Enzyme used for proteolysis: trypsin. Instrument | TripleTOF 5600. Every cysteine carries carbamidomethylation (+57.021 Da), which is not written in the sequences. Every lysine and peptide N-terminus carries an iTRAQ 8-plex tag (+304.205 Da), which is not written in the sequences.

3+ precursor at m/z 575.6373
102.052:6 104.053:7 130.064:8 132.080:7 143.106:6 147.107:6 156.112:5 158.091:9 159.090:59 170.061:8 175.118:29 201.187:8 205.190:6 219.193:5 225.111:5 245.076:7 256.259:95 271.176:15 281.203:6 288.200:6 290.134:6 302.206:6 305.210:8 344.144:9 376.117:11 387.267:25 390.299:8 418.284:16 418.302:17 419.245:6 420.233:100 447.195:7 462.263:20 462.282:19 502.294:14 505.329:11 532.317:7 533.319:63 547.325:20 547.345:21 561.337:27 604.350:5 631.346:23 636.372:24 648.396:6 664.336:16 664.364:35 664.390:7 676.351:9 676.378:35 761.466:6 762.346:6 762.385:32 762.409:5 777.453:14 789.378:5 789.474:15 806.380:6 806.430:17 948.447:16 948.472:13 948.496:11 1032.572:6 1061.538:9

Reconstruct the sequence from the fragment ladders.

The uncharged mass of the precursor at m/z 575.6373 (3+) is 1723.890 Da.

From the C-terminus, the y series, with water plus one proton (19.018) as its origin:
y1 175.118: +156.100 = R
y2 288.200: +113.082 = L/I
y3 387.267: +99.067 = V
y4 502.294: +115.027 = D
y5 631.346: +129.052 = E
y6 762.385: +131.039 = M
y7 948.472: +186.087 = W
y8 1061.538: +113.066 = L/I
Between the last y ion and the whole peptide (MH+): 663.36 = a gap of unknown composition

b series | from N-terminus | start H+ (1.007):
b1 420.233: +419.226 = D with the terminal +304.21
b2 533.319: +113.086 = L/I
b3 664.364: +131.045 = M
b4 777.453: +113.089 = L/I

matched_peptide = DLMLWMEDVIR; calculated_mass = 1723.894 Da. The steps do not tell L from I, so the letters chosen there are not shown by the ladders.

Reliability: high
Matched peaks: 420.233 b1+; 533.319 b2+; 159.090 immonium W; 664.364 b3+; 762.385 y6+; 175.118 y1+; 387.267 y3+; 636.372 a3+; 631.346 y5+; 271.176 y2-NH3+; 502.294 y4+; 777.453 b4+; 948.472 y7+; 505.329 a2+; 376.117 int. MED; 158.091 y1-NH3+; 344.144 int. EDV; 1061.538 y8+; 305.210 cleaved tag; 245.076 int. ED; 104.053 immonium M; 288.200 y2+